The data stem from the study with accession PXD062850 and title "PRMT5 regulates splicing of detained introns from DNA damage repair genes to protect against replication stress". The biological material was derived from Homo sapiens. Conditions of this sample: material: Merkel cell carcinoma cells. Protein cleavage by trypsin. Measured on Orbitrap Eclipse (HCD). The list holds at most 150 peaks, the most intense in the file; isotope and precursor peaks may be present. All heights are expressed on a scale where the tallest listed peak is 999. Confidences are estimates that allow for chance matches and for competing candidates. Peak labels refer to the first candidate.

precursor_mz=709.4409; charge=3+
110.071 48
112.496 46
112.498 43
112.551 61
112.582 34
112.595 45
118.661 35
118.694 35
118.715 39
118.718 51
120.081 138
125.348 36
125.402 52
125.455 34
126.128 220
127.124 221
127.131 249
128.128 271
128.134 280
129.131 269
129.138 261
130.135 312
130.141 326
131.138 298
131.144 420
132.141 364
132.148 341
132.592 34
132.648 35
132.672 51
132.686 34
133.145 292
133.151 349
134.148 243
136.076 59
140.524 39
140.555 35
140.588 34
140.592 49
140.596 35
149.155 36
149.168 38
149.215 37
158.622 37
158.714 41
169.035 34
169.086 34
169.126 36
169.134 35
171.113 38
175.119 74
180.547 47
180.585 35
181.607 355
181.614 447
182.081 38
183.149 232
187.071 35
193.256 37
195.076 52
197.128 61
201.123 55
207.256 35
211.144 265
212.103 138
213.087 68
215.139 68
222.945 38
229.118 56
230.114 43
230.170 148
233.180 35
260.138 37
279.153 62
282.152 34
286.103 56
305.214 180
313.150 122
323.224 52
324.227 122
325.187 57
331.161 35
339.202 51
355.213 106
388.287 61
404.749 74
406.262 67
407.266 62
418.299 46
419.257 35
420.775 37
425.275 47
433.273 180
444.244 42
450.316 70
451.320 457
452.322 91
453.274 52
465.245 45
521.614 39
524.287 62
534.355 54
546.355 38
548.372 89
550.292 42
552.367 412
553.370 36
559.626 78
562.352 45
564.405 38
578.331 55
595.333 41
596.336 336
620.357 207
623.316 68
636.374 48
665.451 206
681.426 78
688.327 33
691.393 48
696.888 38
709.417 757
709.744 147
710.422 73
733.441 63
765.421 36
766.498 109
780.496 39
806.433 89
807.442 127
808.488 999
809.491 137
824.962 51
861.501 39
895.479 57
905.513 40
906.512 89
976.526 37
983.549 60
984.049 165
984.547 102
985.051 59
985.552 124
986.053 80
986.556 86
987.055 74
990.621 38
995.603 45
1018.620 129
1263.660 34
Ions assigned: 451.320 = y1 +K(+304.21), 552.367 = y2 +T, 665.451 = y3 +L, 766.498 = y4 +T, 995.603 = y6 +TQ, 433.273 = b1 +(+304.21)-Q, 596.336 = b2 +Y, 808.488 = b4 +LV, 1018.620 = b6 +PI, 534.355 = y2-H2O, 324.227 = y3-H2O++, 578.331 = b2-H2O, 681.426 = a3, 780.496 = a4, 313.150 = TQT-H2O internal, 331.161 = TQT internal, 425.275 = PILT internal, 444.244 = LTQT internal, 136.076 = immonium Y, 305.214 = tag ion, 126.128 = reporter, 127.124 = reporter, 127.131 = reporter, 128.128 = reporter, 128.134 = reporter, 129.131 = reporter, 129.138 = reporter, 130.135 = reporter, 130.141 = reporter, 131.138 = reporter, 131.144 = reporter, 132.141 = reporter, 132.148 = reporter, 133.145 = reporter, 133.151 = reporter, 134.148 = reporter, 452.322 = y1 isotope, 553.370 = y2 isotope, 809.491 = b4 isotope
Peptide: (+304.21)-QYLVPILTQTLTK(+304.21)
P(correct): 99%
Other contenders: none found
Elemental formula: C87[13C]14H170N18[15N]4O26; Calculated monoisotopic mass: 2125.3008 Da; Precursor mass error: +0.0 ppm; Share of listed intensity explained: 52%; Backbone bonds with an ion: 9 of 12; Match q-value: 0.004; Protein match: Importin subunit beta-1 (KPNB1, Q14974); Location: 320-332; Observed mass: 2125.301 Da; Cleavage: one end was not made by the enzyme; Order taken from the database: L3-V4, P5-I6, T8-Q9